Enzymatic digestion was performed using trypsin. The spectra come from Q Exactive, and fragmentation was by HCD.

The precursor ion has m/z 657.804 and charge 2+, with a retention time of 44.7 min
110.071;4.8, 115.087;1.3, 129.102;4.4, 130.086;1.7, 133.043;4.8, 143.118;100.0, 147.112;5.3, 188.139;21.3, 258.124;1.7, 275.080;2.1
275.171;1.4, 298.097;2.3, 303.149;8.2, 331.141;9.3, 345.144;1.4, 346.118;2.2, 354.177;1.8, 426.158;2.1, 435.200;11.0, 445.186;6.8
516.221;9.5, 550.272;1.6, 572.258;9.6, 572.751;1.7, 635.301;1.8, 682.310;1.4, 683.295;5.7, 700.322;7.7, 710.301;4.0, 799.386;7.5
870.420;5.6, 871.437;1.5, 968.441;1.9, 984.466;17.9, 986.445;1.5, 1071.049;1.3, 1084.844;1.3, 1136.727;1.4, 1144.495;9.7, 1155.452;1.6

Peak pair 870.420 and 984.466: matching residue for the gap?
A residue mass of 114.043, that of asparagine (N), matches the observed gap of 114.046.

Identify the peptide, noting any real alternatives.
[+57.0215]-LC[+57.0215]NAVQHC[+57.0215]QK
Chance of being right: 0.90
Other candidates: none found

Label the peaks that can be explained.
y1 at 147.112, y2 at 275.171, y3 at 435.200, y4 at 572.258, y5 at 700.322, y6 at 799.386, y7 at 870.420, y8 at 984.466, y9 at 1144.495, y9++ at 572.751, b2 at 331.141, b3 at 445.186, b4 at 516.221, y1-H2O at 129.102, y1-NH3 at 130.086, y5-NH3 at 683.295, a1 at 143.118, a2 at 303.149, internal-C[+57.0215]N at 275.080, internal-HC[+57.0215] at 298.097, internal-C[+57.0215]NA at 346.118, internal-QHC[+57.0215] at 426.158, imm H at 110.071, imm C(cam) at 133.043